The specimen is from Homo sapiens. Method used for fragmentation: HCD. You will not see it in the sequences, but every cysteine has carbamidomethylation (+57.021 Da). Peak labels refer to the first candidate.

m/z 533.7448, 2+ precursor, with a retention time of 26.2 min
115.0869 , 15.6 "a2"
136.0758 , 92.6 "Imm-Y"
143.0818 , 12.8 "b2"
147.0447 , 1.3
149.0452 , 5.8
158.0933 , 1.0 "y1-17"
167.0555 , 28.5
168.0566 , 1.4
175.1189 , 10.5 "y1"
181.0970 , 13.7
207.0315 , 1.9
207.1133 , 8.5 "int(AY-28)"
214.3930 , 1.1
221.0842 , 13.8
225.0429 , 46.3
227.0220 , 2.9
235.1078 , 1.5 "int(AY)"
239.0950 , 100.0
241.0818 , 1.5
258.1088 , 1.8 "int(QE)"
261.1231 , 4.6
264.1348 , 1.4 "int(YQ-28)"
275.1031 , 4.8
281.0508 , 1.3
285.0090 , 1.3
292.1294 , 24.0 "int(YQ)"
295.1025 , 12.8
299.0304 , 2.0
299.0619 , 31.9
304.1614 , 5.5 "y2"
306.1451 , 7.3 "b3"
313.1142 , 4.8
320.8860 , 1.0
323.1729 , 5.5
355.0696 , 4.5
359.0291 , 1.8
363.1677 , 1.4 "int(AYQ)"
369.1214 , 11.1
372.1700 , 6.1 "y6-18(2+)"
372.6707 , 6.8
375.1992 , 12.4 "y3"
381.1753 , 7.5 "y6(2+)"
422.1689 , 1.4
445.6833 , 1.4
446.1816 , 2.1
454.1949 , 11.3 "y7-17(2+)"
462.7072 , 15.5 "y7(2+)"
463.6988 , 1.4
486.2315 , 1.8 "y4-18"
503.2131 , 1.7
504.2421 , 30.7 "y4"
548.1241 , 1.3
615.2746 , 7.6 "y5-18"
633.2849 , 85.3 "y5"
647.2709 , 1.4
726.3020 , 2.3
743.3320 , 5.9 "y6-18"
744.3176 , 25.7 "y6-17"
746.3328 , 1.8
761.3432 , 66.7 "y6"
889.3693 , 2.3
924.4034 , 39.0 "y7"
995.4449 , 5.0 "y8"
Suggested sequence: AAYQEEAER - 99%
Calculated monoisotopic mass: 1065.4727 Da; Error: +2.2 ppm; Explained intensity: 60%; Backbone bonds with an ion: 8 of 8; Stretches of unproven order: none